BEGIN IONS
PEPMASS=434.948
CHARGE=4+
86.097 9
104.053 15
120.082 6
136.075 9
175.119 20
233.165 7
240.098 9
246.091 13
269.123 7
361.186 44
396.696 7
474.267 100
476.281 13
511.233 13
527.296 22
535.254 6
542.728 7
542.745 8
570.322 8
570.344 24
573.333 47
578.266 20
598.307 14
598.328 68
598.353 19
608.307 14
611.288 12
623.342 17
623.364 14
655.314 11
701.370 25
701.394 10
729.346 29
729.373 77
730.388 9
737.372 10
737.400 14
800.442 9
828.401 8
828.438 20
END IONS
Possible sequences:
  NPGNQAAYEHFETMK (strong, 90%)
Monoisotopic mass: 1735.7624 Da | Explained intensity: 18% | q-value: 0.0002 | Protein's organism: Homo sapiens | Observed mass: 1735.763 Da | Residues the ladder does not order: N1-G3, N4-Q5, Y8-E9, F11-K15
Matched peaks:
imm(M): 104.05
imm(F): 120.08
imm(Y): 136.08
b3: 269.12
y3-H2O: 361.19
y6++: 396.70
b5: 511.23
y8++: 542.75
y9++: 578.27
y5: 655.31

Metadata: Source species: Homo sapiens. Shotgun proteome profiling of a human induced pluripotent stem cell line using a long monolithic silica C18 column without prefractionation. Replicate injections were measured to build a protein database; no experimental comparison is designed. Sample details: material: induced pluripotent stem cells; strain: 32R1-P32. The protein sample was treated with trypsin for digestion. These spectra were measured on TripleTOF 5600.